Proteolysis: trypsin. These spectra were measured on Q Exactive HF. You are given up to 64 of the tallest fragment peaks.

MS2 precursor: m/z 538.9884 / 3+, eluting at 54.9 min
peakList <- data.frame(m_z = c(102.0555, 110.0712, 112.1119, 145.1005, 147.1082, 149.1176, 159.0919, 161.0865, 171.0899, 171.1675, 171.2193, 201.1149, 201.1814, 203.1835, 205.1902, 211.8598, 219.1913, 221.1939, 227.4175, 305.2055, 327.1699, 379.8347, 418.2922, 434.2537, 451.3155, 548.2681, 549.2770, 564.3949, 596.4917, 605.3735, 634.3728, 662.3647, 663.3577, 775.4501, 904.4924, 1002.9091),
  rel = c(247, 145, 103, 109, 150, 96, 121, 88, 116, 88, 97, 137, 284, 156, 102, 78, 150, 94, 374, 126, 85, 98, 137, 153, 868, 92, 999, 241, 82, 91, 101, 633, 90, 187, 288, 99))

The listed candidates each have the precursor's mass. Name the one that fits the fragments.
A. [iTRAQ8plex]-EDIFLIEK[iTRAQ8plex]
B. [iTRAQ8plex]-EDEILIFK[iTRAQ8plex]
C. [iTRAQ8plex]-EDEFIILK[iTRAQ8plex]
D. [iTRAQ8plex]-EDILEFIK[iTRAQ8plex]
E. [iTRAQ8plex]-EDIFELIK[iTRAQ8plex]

[iTRAQ8plex]-EDILEFIK[iTRAQ8plex], choice D.

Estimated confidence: very high
Ions assigned:
ion	m/z
immonium E	102.0555
b1+	434.2537
y1+	451.3155
b2+	549.2770
y2+	564.3949
a3+	634.3728
b3+	662.3647
b4+	775.4501
b5+	904.4924